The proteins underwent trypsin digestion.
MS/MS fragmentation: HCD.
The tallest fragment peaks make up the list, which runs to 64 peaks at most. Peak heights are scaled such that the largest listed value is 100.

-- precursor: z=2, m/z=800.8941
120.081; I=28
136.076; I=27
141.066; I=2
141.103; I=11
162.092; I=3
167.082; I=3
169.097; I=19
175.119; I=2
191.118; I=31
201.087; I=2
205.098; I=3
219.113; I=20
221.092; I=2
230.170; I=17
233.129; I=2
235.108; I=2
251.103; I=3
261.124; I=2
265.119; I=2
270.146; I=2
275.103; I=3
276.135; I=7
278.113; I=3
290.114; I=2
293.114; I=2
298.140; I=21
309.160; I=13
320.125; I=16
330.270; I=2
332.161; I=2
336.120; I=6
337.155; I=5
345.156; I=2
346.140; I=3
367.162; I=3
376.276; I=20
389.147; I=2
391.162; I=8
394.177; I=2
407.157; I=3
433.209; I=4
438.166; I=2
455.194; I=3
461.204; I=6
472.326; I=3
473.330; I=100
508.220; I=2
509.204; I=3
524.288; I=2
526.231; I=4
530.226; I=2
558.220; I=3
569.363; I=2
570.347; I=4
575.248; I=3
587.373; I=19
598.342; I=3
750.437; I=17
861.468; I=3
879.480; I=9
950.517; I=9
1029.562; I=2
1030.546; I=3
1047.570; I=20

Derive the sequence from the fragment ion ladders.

A neutral mass of 1599.774 Da follows from the precursor at m/z 800.8941 with charge 2+.

y series | from C-terminus | start H2O + H+ (19.018):
y1 376.276: +357.258 = K(+229.16)
y2 473.330: +97.054 = P
y3 587.373: +114.043 = N
y4 750.437: +163.064 = Y
y5 879.480: +129.043 = E
y6 950.517: +71.037 = A
y7 1047.570: +97.053 = P
Remaining mass between the last y ion and MH+: 553.21 = an unread stretch

b series | from N-terminus | start H+ (1.007):
b2 219.113: +218.106 = maybe A + F; order not shown
b3 276.135: +57.022 = G
b4 391.162: +115.027 = D

Between the cleavages of b 391.162 and y 1047.570, by the precursor mass: 163.06 = Y

These steps get as far as <gap 218.106>GDYPAEYNPK[TMT6plex], leaving the gaps open.

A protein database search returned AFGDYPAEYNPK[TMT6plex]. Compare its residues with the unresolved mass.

The gap of 218.106 is AF, calculated 218.106.
The whole peptide comes to 1599.777 Da, against 1599.774 measured.

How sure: 0.99
Marked peaks:
m/z 376.276: y1
m/z 473.330: y2
m/z 587.373: y3
m/z 750.437: y4
m/z 879.480: y5
m/z 950.517: y6
m/z 1047.570: y7
m/z 524.288: y7²⁺
m/z 219.113: b2
m/z 276.135: b3
m/z 391.162: b4
m/z 569.363: y3-H2O
m/z 570.347: y3-NH3
m/z 861.468: y5-H2O
m/z 1029.562: y7-H2O
m/z 1030.546: y7-NH3
m/z 191.118: a2
m/z 141.103: int(PA-CO)
m/z 169.097: int(PA)
m/z 201.087: int(AE)
m/z 205.098: int(FG)
m/z 233.129: int(YP-CO)
m/z 261.124: int(YP)
m/z 265.119: int(EY-CO)
m/z 275.103: int(EY-H2O)
m/z 278.113: int(YN)
m/z 293.114: int(EY)
m/z 298.140: int(PAE)
m/z 320.125: int(FGD)
m/z 332.161: int(YPA)
m/z 336.120: int(GDY)
m/z 389.147: int(EYN-H2O)
m/z 407.157: int(EYN)
m/z 461.204: int(YPAE)
m/z 575.248: int(PAEYN)
m/z 120.081: F immonium
m/z 136.076: Y immonium
m/z 230.170: cleaved tag